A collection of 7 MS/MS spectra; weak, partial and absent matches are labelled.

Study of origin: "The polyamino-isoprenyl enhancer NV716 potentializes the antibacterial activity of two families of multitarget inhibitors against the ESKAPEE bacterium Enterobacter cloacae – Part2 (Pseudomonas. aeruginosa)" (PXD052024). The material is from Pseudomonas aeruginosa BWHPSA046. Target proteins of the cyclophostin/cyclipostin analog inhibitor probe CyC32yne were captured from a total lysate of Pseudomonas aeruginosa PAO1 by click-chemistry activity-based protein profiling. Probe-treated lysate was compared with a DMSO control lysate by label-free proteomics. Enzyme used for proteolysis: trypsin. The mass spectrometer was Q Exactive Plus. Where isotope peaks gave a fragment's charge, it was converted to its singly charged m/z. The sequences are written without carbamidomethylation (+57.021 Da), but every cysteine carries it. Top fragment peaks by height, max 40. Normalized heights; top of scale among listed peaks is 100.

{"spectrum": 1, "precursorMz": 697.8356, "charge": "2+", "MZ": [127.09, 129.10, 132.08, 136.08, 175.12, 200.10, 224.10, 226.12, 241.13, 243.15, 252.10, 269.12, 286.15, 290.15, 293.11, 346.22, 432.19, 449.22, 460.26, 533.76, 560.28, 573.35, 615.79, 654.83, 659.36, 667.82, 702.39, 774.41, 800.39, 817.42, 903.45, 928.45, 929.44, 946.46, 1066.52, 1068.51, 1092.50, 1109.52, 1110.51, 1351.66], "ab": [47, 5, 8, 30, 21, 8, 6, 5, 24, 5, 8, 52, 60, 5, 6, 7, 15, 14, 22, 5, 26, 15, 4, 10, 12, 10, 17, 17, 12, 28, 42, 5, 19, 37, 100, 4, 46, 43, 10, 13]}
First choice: none found

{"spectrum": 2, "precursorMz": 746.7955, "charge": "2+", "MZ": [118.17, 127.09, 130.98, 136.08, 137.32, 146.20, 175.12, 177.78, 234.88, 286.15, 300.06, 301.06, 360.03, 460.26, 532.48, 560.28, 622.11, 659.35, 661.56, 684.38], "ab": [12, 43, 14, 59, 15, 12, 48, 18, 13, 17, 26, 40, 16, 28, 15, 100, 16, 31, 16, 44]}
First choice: none found

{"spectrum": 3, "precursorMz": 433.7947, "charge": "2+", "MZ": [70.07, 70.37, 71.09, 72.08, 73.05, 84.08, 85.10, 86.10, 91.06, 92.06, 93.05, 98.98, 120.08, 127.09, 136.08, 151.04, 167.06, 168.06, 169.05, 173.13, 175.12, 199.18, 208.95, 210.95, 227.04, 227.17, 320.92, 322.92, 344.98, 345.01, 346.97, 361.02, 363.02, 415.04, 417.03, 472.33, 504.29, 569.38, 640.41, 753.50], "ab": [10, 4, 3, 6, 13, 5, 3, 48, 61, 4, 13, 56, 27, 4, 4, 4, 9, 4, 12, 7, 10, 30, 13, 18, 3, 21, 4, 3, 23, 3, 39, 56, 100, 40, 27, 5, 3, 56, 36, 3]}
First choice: LLAPALLR
Confidence in the match: 80%
Next best: ILAPALLR 5%
I/L variants: identical fragment masses.
Ions assigned for the first candidate: {"y(5)": 569.38, "imm(L/I)": 86.10, "y(6)": 640.41, "a(2)": 199.18, "b(2)": 227.17, "y(1)": 175.12, "imm(P)": 70.07, "y(4)": 472.33, "y(7)": 753.50}

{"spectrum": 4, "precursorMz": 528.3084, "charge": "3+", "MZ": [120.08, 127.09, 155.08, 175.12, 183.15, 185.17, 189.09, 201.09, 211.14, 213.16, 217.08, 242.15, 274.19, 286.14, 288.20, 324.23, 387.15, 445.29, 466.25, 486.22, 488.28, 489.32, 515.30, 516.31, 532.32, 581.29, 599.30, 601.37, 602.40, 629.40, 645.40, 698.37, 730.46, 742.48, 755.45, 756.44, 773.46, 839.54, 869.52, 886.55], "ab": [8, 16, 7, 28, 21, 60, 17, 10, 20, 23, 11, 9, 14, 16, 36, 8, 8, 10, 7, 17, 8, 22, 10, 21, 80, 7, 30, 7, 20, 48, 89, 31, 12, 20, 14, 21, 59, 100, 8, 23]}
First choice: no peptide assigned

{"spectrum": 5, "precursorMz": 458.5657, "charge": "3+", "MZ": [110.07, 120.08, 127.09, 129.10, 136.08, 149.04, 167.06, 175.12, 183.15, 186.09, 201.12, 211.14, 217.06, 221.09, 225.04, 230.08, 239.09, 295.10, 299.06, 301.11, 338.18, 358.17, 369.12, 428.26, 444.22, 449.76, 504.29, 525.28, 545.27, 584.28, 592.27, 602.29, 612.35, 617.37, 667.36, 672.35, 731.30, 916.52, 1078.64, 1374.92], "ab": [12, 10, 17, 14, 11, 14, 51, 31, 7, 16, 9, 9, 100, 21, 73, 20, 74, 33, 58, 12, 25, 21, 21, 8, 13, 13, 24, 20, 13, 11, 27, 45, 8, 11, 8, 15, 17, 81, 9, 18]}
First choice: no peptide assigned

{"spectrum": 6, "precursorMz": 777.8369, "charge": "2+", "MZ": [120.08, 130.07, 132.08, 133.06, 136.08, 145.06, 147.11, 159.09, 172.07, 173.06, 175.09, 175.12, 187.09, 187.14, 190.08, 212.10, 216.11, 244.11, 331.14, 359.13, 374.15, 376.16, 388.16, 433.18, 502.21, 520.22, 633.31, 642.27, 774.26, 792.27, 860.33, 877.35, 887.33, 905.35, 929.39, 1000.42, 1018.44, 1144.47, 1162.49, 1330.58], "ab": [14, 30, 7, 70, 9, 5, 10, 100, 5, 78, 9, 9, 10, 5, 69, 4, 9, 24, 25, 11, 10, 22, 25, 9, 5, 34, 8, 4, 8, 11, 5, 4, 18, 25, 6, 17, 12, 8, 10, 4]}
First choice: no reliable match

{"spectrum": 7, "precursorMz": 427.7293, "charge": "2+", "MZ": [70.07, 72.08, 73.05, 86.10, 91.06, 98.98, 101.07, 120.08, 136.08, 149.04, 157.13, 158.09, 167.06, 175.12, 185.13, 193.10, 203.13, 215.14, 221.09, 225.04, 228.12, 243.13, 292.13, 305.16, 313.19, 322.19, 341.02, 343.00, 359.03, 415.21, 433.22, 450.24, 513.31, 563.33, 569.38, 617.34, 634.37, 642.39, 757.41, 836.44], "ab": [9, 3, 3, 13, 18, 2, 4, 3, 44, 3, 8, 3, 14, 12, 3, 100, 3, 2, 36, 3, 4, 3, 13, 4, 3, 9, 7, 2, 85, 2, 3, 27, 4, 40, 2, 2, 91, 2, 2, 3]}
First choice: GYALQFR
Confidence in the match: 85%
Next best: none
Modified residues: none
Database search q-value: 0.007
Ions assigned: {"a(2)": 193.10, "y(5)": 634.37, "imm(Y)": 136.08, "y(4)": 563.33, "b(2)": 221.09, "y(3)": 450.24, "imm(L/I)": 86.10, "b(3)": 292.13, "y(1)": 175.12, "y(2)": 322.19, "int. AL-CO": 157.13, "imm(Q)": 101.07, "y(2)-NH3": 305.16, "int. AL": 185.13, "y(3)-NH3": 433.22, "imm(F)": 120.08, "y(1)-NH3": 158.09, "int. ALQ": 313.19, "y(5)-NH3": 617.34}